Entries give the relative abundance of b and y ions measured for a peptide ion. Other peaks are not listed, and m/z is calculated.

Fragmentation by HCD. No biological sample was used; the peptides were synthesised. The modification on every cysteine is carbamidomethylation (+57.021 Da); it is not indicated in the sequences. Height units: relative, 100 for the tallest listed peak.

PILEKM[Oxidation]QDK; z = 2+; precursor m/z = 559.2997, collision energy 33
147.1128	24.0% <y1>
211.1441	70.0% <b2>
262.1397	9.0% <y2>
324.2282	13.0% <b3>
333.1680	1.0% <y5^2>
390.1983	8.0% <y3>
397.6893	2.0% <y6^2>
453.2708	9.0% <b4>
454.2313	16.0% <y7^2>
486.2469	2.0% <b8^2>
510.7733	21.0% <y8^2>
537.2337	20.0% <y4>
581.3657	3.0% <b5>
665.3287	25.0% <y5>
794.3713	37.0% <y6>
856.4597	2.0% <b7>
907.4553	100.0% <y7>
971.4866	5.0% <b8>
1020.5394	15.0% <y8>

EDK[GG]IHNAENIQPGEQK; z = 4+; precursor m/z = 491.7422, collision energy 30
147.1128	4.0% <y1>
245.0768	2.0% <b2>
275.1714	7.0% <y2>
279.6477	12.0% <y5^2>
404.2140	3.0% <y3>
461.2354	13.0% <y4>
461.7225	3.0% <b7^2>
487.2147	2.0% <b3>
526.2438	8.0% <b8^2>
558.2882	100.0% <y5>
583.2653	37.0% <b9^2>
600.2988	1.0% <b4>
612.3063	1.0% <y15^3>
639.8073	6.0% <b10^2>
686.3468	2.0% <y6>
737.3577	1.0% <b5>
922.4377	2.0% <b7>
1051.4803	4.0% <b8>
1165.5232	6.0% <b9>

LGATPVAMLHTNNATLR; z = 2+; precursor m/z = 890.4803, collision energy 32
171.1128	17.0% <b2>
175.1190	8.0% <y1>
242.1499	19.0% <b3>
288.2030	3.0% <y2>
343.1976	12.0% <b4>
389.2507	3.0% <y3>
440.2504	3.0% <b5>
460.2878	4.0% <y4>
463.7438	8.0% <y8^2>
520.2858	3.0% <y9^2>
539.3188	3.0% <b6>
574.3307	4.0% <y5>
585.8060	6.0% <y10^2>
610.3559	3.0% <b7>
621.3246	22.0% <y11^2>
670.8588	6.0% <y12^2>
688.3737	14.0% <y6>
719.3852	100.0% <y13^2>
741.3964	5.0% <b8>
769.9090	17.0% <y14^2>
789.4213	39.0% <y7>
805.4276	5.0% <y15^2>
833.9383	6.0% <y16^2>
854.4804	2.0% <b9>
926.4802	81.0% <y8>
991.5394	4.0% <b10>
1039.5643	53.0% <y9>
1092.5870	1.0% <b11>
1170.6049	45.0% <y10>
1241.6420	52.0% <y11>
1340.7103	15.0% <y12>
1437.7631	90.0% <y13>
1538.8108	2.0% <y14>

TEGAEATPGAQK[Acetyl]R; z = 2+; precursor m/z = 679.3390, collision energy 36
175.1190	6.0% <y1>
231.0975	16.0% <b2>
288.1190	22.0% <b3>
345.2245	2.0% <y2>
349.7008	6.0% <y6^2>
359.1561	6.0% <b4>
473.2831	2.0% <y3>
488.1987	2.0% <b5>
544.3202	2.0% <y4>
559.2358	1.0% <b6>
601.3416	7.0% <y5>
698.3944	100.0% <y6>
799.4421	23.0% <y7>
870.4792	26.0% <y8>
999.5218	16.0% <y9>
1070.5588	4.0% <y10>
1127.5803	15.0% <y11>

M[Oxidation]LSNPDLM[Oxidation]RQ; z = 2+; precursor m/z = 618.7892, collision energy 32
147.0764	29.0% <y1>
261.1267	83.0% <b2>
303.1775	11.0% <y2>
348.1588	22.0% <b3>
388.1920	17.0% <y6^2>
450.2129	12.0% <y3>
462.2017	6.0% <b4>
563.2970	20.0% <y4>
678.3239	8.0% <y5>
775.3767	100.0% <y6>
889.4196	32.0% <y7>
976.4517	67.0% <y8>
1089.5358	6.0% <y9>

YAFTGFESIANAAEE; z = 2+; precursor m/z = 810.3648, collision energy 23
148.0604	65.3% <y1>
235.1077	8.3% <b2>
277.1030	100.0% <y2>
348.1401	38.9% <y3>
382.1761	13.9% <b3>
419.1772	18.1% <y4>
483.2238	16.7% <b4>
533.2202	27.8% <y5>
540.2453	11.1% <b5>
604.2573	45.8% <y6>
687.3137	25.0% <b6>
717.3414	13.9% <y7>
804.3734	19.4% <y8>
816.3563	30.6% <b7>
903.3883	12.5% <b8>
933.4160	12.5% <y9>
1016.4724	29.2% <b9>
1087.5095	29.2% <b10>
1201.5524	22.2% <b11>
1238.5536	8.3% <y12>
1272.5895	45.8% <b12>
1343.6266	30.6% <b13>
1472.6692	9.7% <b14>

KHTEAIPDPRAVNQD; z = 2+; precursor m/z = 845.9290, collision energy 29
266.1612	11.0% <b2>
367.2088	2.0% <b3>
496.2514	2.0% <b4>
567.2885	4.0% <b5>
680.3726	19.0% <b6>
779.4102	2.0% <b14^2>
781.8815	10.0% <y14^2>
799.4057	100.0% <y7>
892.4523	25.0% <b8>
1011.4854	16.0% <y9>
1124.5695	3.0% <y10>
1195.6066	3.0% <y11>
1324.6492	3.0% <y12>
1425.6969	5.0% <y13>

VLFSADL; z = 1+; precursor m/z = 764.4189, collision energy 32
132.1019	6.0% <y1>
213.1598	100.0% <b2>
247.1288	37.0% <y2>
318.1660	9.0% <y3>
360.2282	26.0% <b3>
405.1980	9.0% <y4>
447.2602	9.0% <b4>
552.2664	15.0% <y5>
633.3243	7.0% <b6>

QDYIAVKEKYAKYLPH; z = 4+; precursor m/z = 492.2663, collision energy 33
156.0768	100.0% <y1>
244.0928	8.0% <b2>
253.1295	91.0% <y2>
329.1896	4.0% <y5^2>
364.7081	4.0% <y6^2>
366.2136	7.0% <y3>
407.1561	4.0% <b3>
437.2311	1.0% <b11^3>
446.2398	7.0% <y7^2>
459.2626	4.0% <y11^3>
474.2453	1.0% <b8^2>
482.9417	8.0% <y12^3>
510.2873	6.0% <y8^2>
529.2769	13.0% <y4>
538.2928	2.0% <b9^2>
574.8086	8.0% <y9^2>
638.8561	21.0% <y10^2>
655.3430	1.0% <b11^2>
657.3719	7.0% <y5>
688.3903	10.0% <y11^2>
723.9088	12.0% <y12^2>
728.4090	8.0% <y6>
891.4723	5.0% <y7>
1019.5673	2.0% <y8>
1148.6099	2.0% <y9>

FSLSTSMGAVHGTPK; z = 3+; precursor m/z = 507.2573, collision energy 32
147.1128	13.0% <y1>
235.1077	51.0% <b2>
244.1656	43.0% <y2>
270.1505	11.0% <y5^2>
319.6847	2.0% <y6^2>
345.2133	6.0% <y3>
383.7140	12.0% <y8^2>
402.2347	17.0% <y4>
449.2342	23.0% <y9^2>
492.7502	33.0% <y10^2>
539.2936	36.0% <y5>
543.2740	26.0% <y11^2>
586.7900	38.0% <y12^2>
638.3621	26.0% <y6>
643.3321	7.0% <y13^2>
686.8481	3.0% <y14^2>
709.3992	16.0% <y7>
766.4206	100.0% <y8>
897.4611	46.0% <y9>
984.4931	53.0% <y10>
1085.5408	16.0% <y11>
1172.5729	18.0% <y12>

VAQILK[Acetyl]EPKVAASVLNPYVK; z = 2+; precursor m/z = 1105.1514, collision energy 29
147.1128	9.0% <y1>
171.1128	7.0% <b2>
246.1812	20.0% <y2>
299.1714	72.0% <b3>
409.2445	2.0% <y3>
412.2554	44.0% <b4>
506.2973	100.0% <y4>
525.3395	31.0% <b5>
620.3402	30.0% <y5>
645.8926	2.0% <b12^2>
689.4086	12.0% <b13^2>
693.4112	6.0% <y13^2>
695.4450	36.0% <b6>
733.4243	15.0% <y6>
738.9429	2.0% <b14^2>
795.4849	3.0% <b15^2>
824.4876	33.0% <b7>
832.4927	8.0% <y7>
842.9852	13.0% <y15^2>
852.5063	11.0% <b16^2>
899.5273	14.0% <y16^2>
901.0327	6.0% <b17^2>
919.5247	8.0% <y8>
921.5404	2.0% <b8>
956.0693	11.0% <y17^2>
990.5618	8.0% <y9>
1020.0986	8.0% <y18^2>
1055.6172	5.0% <y19^2>
1061.5990	21.0% <y10>
1148.7037	11.0% <b10>
1160.6674	8.0% <y11>
1219.7408	7.0% <b11>
1290.7780	3.0% <b12>
1377.8101	12.0% <b13>
1385.8151	87.0% <y13>
1476.8784	6.0% <b14>
1514.8577	26.0% <y14>
1589.9625	10.0% <b15>
1684.9633	14.0% <y15>
1704.0055	20.0% <b16>
1798.0472	6.0% <y16>